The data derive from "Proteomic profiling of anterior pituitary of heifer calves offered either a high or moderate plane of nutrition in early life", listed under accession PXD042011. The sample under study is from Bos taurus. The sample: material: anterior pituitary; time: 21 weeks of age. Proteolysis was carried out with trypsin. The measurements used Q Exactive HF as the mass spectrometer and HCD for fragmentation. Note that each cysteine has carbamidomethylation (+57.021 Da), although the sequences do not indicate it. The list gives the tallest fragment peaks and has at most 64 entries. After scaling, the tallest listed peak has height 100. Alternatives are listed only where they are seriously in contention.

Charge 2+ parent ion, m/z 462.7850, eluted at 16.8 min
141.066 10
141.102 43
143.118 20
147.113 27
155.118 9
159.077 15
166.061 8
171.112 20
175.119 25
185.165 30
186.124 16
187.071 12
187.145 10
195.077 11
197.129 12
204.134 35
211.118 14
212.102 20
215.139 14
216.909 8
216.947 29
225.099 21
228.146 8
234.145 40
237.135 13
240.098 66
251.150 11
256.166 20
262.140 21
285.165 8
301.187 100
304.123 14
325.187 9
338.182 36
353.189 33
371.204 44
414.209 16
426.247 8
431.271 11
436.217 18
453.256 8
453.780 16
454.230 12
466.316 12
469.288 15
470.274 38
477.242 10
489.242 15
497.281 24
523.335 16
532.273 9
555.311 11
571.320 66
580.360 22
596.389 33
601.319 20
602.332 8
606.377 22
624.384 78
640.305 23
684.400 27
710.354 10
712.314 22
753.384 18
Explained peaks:
147.113  y1
186.124  y2-H2O
197.129  b2
204.134  y2
301.187  y3
453.780  precursor-H2O++
523.335  b5
596.389  a6
606.377  b6-H2O
624.384  b6
Rank 1: PVARVTPGK - 98%
Formula: C41H73N13O11 | Calculated mass: 923.5553 Da | Mass error: +0.2 ppm | Backbone bonds with an ion: 5 of 8 | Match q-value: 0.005 | Cleavage: one end was not made by the enzyme | Order not shown by the fragments: P1-V2, A3-V5